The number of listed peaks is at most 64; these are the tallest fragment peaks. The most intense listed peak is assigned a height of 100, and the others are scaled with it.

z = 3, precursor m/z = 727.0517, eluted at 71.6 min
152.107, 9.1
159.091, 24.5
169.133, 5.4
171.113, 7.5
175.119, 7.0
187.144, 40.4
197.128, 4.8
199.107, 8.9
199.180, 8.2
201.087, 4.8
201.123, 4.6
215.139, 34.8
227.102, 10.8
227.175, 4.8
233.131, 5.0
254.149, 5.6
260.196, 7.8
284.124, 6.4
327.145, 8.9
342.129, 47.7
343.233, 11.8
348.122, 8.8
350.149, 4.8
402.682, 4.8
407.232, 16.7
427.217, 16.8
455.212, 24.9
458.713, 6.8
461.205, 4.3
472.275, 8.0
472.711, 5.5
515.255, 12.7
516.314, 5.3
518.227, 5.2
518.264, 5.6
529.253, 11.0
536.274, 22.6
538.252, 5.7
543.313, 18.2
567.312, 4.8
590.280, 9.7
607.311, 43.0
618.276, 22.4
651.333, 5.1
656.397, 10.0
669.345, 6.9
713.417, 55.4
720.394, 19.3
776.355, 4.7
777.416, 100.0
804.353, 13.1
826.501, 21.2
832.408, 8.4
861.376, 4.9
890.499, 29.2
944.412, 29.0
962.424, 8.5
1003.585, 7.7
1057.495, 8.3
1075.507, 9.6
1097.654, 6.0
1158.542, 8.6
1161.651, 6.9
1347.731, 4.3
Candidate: LTPEDIYWGTLLGIAEM[Oxidation]IK
Match probability: 99%
Modifications: oxidation on M17
Molecular formula: C101H159N21O30S
Calculated monoisotopic mass: 2178.1282 Da
Precursor error: +2.3 ppm
Explained intensity: 81%
From protein: 5-methylthioadenosine/S-adenosylhomocysteine deaminase (mtaD, A3DEQ2)
Protein positions: 98-116
Organism: Acetivibrio thermocellus
Neutral mass: 2178.133 Da
Order not shown by the fragments: L1-T2, P3-I6, I18-K19
Peaks accounted for:
- 159.091: W immonium
- 171.113: int LG
- 187.144: a2
- 197.128: b2-H2O
- 199.107: int TP
- 199.180: int LL-CO
- 201.087: int AE
- 215.139: b2
- 227.102: int PE
- 227.175: int LL
- 260.196: y2
- 342.129: int PED
- 343.233: y3-CH4SO
- 348.122: int AEM[Oxidation]
- 350.149: int YW
- 407.232: y3
- 455.212: int PEDI
- 461.205: int IAEM[Oxidation]
- 472.275: y4-CH4SO
- 518.264: y4-H2O
- 536.274: y4
- 538.252: b5-H2O
- 543.313: y5-CH4SO
- 590.280: y5-NH3
- 607.311: y5
- 618.276: int PEDIY
- 651.333: b6-H2O
- 656.397: y6-CH4SO
- 669.345: b6
- 713.417: y7-CH4SO
- 720.394: y6
- 777.416: y7
- 804.353: int PEDIYW
- 826.501: y8-CH4SO
- 832.408: b7
- 890.499: y8
- 1003.585: y9
- 1057.495: b9-H2O
- 1075.507: b9
- 1097.654: y11-CH4SO
- 1158.542: b10-H2O
- 1161.651: y11
- 1347.731: y12

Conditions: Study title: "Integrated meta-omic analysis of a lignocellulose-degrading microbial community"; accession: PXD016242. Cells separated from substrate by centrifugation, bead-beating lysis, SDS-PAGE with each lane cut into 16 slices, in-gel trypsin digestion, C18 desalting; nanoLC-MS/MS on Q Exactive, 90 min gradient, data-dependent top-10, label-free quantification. Protein digestion was performed with trypsin. Acquisition: HCD on Q Exactive.